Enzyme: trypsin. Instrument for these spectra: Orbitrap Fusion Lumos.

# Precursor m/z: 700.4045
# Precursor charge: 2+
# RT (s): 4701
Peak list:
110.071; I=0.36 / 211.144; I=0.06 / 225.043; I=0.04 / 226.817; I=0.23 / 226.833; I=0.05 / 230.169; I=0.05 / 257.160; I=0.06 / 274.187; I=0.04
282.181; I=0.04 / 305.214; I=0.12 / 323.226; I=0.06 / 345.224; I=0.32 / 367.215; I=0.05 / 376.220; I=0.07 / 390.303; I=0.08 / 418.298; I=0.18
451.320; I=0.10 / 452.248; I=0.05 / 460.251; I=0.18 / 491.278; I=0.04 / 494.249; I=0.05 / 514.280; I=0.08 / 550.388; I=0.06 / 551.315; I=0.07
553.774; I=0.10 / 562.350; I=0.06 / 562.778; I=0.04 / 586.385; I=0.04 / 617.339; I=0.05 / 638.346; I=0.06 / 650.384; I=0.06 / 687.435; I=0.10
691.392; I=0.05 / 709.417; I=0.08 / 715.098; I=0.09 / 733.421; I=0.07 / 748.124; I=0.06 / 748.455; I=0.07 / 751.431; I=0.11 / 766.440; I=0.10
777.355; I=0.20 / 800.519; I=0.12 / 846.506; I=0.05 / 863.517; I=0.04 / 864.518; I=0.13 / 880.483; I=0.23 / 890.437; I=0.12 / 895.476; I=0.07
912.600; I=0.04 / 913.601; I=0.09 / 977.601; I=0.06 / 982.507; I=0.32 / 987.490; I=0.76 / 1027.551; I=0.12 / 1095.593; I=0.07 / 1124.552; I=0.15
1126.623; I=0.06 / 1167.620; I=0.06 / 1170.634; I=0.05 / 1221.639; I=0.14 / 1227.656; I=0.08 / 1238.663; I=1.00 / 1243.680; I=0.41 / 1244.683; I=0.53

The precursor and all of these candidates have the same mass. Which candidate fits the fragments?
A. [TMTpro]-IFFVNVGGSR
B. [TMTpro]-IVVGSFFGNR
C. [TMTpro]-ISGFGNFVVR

[TMTpro]-ISGFGNFVVR, labeled C.

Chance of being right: 0.99
Ions assigned:
y(9): 982.507
b(6): 880.483
b(1): 418.298
cleaved tag: 305.214
b(7): 1027.551
b(5): 766.440
a(1): 390.303
b(4): 709.417
y(8): 895.476
b(8): 1126.623
b(3): 562.350
y(2)-NH3: 257.160
y(5)-NH3: 617.339
y(6): 691.392
y(2): 274.187
Further peaks fit a co-eluting peptide: [TMTpro]-M[Oxidation]VVTLIHPIAMDDGLR (3+, m/z 701.05): y(3) 345.224, y(4) 460.251, b(2) 551.315, b(3) 650.384, b(4) 751.431, y(7) 777.355, b(5) 864.518, y(8) 890.437, b(6) 977.601, y(9) 987.490, y(10) 1124.552